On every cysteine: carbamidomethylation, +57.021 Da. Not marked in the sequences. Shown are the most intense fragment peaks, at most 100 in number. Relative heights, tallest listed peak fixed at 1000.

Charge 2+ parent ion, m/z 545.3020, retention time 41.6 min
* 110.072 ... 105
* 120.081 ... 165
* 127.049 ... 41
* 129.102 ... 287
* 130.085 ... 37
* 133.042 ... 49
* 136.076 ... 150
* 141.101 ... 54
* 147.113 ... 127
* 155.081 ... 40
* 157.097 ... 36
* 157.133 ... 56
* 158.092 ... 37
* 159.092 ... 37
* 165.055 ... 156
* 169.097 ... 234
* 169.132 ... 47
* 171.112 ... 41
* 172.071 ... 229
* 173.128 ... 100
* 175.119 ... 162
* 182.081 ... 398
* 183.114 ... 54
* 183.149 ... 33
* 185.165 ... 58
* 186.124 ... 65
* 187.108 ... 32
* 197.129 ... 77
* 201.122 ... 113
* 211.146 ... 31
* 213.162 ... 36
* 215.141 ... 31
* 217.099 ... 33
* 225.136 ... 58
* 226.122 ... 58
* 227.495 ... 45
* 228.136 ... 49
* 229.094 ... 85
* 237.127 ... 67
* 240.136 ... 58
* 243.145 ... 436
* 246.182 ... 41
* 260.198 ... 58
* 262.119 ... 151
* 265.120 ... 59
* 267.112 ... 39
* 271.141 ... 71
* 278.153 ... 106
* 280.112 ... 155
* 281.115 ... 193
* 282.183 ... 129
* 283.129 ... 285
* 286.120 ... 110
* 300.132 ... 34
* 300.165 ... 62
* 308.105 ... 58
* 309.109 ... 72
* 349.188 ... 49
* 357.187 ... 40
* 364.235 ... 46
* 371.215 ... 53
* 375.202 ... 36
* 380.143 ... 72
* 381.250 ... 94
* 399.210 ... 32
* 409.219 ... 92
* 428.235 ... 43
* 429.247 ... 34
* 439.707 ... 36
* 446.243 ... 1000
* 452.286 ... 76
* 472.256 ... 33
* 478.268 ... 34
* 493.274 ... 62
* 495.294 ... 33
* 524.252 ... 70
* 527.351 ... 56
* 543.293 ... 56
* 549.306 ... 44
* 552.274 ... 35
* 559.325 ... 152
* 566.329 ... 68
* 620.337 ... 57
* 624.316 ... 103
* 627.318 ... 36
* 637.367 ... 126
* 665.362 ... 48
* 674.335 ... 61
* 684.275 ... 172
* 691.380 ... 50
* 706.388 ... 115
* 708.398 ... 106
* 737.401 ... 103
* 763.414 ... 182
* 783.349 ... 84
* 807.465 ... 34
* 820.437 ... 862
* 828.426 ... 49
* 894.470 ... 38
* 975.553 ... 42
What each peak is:
- immonium Y, 136.076
- a2, 141.101
- b2, 169.097
- y1, 182.081
- b3, 240.136
- y2-H2O, 265.120
- y2, 283.129
- b5, 452.286
- b6-NH3, 549.306
- b6, 566.329
- b7-NH3, 620.337
- b7, 637.367
- b8-NH3, 691.380
- b8, 708.398
- b9, 807.465
Sequence: APALVNAAVTY
Confidence in the match: 99%
Alternatives: none found
Modifications: none; Elemental formula: C50H80N12O15; Bond coverage: 8 of 10; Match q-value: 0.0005; Cleavage: one end was not made by the enzyme; Order not fixed by the main ion series: A1-P2, L4-V5

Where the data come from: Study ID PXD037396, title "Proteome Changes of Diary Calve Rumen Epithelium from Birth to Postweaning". The sample material stems from Bos taurus. Protein digestion was performed with trypsin. MS instrument: Q Exactive HF | fragmentation: HCD.